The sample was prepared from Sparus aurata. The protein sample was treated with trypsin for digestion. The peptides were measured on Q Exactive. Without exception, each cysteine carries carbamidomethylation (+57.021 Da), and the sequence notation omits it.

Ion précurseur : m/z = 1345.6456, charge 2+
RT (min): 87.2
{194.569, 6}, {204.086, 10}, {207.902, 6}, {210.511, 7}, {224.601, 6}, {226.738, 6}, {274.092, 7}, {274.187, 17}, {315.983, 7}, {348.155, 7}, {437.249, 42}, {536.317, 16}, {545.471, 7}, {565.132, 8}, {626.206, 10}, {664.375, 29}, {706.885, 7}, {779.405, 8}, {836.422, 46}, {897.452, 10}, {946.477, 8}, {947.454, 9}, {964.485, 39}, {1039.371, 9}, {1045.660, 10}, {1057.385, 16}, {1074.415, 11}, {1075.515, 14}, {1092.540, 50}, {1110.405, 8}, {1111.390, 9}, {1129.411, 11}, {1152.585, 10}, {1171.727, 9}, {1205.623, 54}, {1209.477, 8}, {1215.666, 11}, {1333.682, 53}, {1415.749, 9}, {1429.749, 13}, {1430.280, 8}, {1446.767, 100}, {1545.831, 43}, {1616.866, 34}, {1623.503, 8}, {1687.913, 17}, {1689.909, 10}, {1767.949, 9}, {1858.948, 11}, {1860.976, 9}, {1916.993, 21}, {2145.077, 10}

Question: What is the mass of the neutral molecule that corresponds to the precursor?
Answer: With 1.00728 as the proton mass, (m/z − 1.00728) × 2 = 2689.277 Da.

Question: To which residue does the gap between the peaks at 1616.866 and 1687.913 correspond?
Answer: The gap equals 71.047 and corresponds to alanine (A), which has a residue mass of 71.037.

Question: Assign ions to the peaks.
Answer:
y2 +VR: 274.187
y3 +Y: 437.249
y4 +V: 536.317
y5 +Q: 664.375
y6 +D: 779.405
y7 +G: 836.422
y8 +Q: 964.485
y9 +Q: 1092.540
y10 +L: 1205.623
y11 +Q: 1333.682
y12 +L: 1446.767
y13 +V: 1545.831
y14 +A: 1616.866
y15 +A: 1687.913
y20: 2145.077
b12: 1074.415
y8-H2O: 946.477
y8-NH3: 947.454
y9-NH3: 1075.515
y12-NH3: 1429.749
b12-NH3: 1057.385

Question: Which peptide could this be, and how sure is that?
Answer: TGSDNADNGGNAAVLQLQQGDQVYVR
Posterior probability: 99%

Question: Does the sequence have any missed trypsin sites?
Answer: No, none.

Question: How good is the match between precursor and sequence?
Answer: +2.8 ppm, based on a calculated m/z of 1345.6419.

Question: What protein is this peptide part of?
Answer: Complement C1q-like protein 4 (LOC115589661, A0A671VX03), residues 91 to 116.